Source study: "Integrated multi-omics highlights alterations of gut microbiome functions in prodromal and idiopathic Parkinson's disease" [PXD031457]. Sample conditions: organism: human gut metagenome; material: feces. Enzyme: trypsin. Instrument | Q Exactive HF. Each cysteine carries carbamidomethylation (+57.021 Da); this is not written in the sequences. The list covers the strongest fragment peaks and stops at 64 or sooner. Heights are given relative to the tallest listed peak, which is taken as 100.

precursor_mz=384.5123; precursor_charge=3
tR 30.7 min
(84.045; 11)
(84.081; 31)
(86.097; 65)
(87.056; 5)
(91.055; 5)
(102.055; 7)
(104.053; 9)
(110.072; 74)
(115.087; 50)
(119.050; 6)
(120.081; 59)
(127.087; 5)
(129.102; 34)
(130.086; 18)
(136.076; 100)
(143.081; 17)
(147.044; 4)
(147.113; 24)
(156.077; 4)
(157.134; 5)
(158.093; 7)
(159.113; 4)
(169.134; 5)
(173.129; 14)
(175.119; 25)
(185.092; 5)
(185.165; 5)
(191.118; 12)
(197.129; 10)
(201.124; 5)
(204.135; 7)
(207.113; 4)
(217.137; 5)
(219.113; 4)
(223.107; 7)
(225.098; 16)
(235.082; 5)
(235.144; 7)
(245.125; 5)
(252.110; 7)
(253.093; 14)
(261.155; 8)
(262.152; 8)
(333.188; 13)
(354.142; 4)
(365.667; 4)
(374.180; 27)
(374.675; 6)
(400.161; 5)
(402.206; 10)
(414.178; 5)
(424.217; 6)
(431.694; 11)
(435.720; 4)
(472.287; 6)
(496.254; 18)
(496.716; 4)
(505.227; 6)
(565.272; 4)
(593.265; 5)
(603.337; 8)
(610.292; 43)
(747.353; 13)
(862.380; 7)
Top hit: AAFDHNYASR (confidence 0.99)
Chemical formula: C50H70N16O16 | Monoisotopic mass: 1150.5156 Da | Error: -0.4 ppm | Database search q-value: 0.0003
Peaks accounted for:
(84.045; 11) (?)
(84.081; 31) (?)
(86.097; 65) (?)
(87.056; 5) (N immonium)
(91.055; 5) (?)
(102.055; 7) (?)
(104.053; 9) (?)
(110.072; 74) (H immonium)
(115.087; 50) (a2)
(119.050; 6) (?)
(120.081; 59) (F immonium)
(127.087; 5) (?)
(129.102; 34) (?)
(130.086; 18) (?)
(136.076; 100) (Y immonium)
(143.081; 17) (b2)
(147.044; 4) (?)
(147.113; 24) (?)
(156.077; 4) (?)
(157.134; 5) (?)
(158.093; 7) (y1-NH3)
(159.113; 4) (?)
(169.134; 5) (?)
(173.129; 14) (?)
(175.119; 25) (y1)
(185.092; 5) (?)
(185.165; 5) (?)
(191.118; 12) (internal AF-CO)
(197.129; 10) (?)
(201.124; 5) (?)
(204.135; 7) (?)
(207.113; 4) (?)
(217.137; 5) (?)
(219.113; 4) (internal AF)
(223.107; 7) (?)
(225.098; 16) (internal DH-CO)
(235.082; 5) (?)
(235.144; 7) (?)
(245.125; 5) (y2-NH3)
(252.110; 7) (internal HN)
(253.093; 14) (internal DH)
(261.155; 8) (?)
(262.152; 8) (y2)
(333.188; 13) (y3)
(354.142; 4) (?)
(365.667; 4) (y6-NH3^2)
(374.180; 27) (y6^2)
(374.675; 6) (?)
(400.161; 5) (internal FDH)
(402.206; 10) (?)
(414.178; 5) (?)
(424.217; 6) (?)
(431.694; 11) (y7^2)
(435.720; 4) (?)
(472.287; 6) (?)
(496.254; 18) (y4)
(496.716; 4) (y8-NH3^2)
(505.227; 6) (y8^2)
(565.272; 4) (?)
(593.265; 5) (y5-NH3)
(603.337; 8) (?)
(610.292; 43) (y5)
(747.353; 13) (y6)
(862.380; 7) (y7)